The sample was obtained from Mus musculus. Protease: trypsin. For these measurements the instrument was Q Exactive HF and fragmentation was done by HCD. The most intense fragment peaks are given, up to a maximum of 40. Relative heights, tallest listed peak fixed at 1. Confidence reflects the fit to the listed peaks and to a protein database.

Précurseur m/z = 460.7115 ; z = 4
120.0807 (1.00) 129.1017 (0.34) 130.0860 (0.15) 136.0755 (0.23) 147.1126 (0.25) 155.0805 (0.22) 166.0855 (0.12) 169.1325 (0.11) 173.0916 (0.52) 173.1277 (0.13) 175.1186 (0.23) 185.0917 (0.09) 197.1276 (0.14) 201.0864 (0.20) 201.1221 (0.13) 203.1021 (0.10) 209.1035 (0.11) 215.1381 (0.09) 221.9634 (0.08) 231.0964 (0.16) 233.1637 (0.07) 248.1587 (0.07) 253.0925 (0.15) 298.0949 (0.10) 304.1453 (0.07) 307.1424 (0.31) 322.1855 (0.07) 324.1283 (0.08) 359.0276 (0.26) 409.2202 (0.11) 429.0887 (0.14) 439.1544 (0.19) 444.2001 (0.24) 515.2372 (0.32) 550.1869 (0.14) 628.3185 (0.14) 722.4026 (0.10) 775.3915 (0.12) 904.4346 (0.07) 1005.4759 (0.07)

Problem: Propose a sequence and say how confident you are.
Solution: AEGEHDPVTEFIAHC(+57.02)K
P(correct): 99%

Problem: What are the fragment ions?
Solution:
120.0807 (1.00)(imm. F) 129.1017 (0.34)(y1-H2O) 130.0860 (0.15)(y1-NH3) 136.0755 (0.23)(none) 147.1126 (0.25)(y1) 155.0805 (0.22)(none) 166.0855 (0.12)(none) 169.1325 (0.11)(int PV-CO) 173.0916 (0.52)(a2) 173.1277 (0.13)(int VT-CO) 175.1186 (0.23)(none) 185.0917 (0.09)(none) 197.1276 (0.14)(int PV) 201.0864 (0.20)(b2) 201.1221 (0.13)(int VT) 203.1021 (0.10)(int TE-CO) 209.1035 (0.11)(int AH) 215.1381 (0.09)(none) 221.9634 (0.08)(none) 231.0964 (0.16)(int TE) 233.1637 (0.07)(none) 248.1587 (0.07)(none) 253.0925 (0.15)(int HD) 298.0949 (0.10)(int HC(+57.02)) 304.1453 (0.07)(none) 307.1424 (0.31)(y2) 322.1855 (0.07)(int IAH) 324.1283 (0.08)(int GEH) 359.0276 (0.26)(none) 409.2202 (0.11)(none) 429.0887 (0.14)(none) 439.1544 (0.19)(int GEHD) 444.2001 (0.24)(y3) 515.2372 (0.32)(y4) 550.1869 (0.14)(none) 628.3185 (0.14)(y5) 722.4026 (0.10)(none) 775.3915 (0.12)(y6) 904.4346 (0.07)(y7) 1005.4759 (0.07)(y8)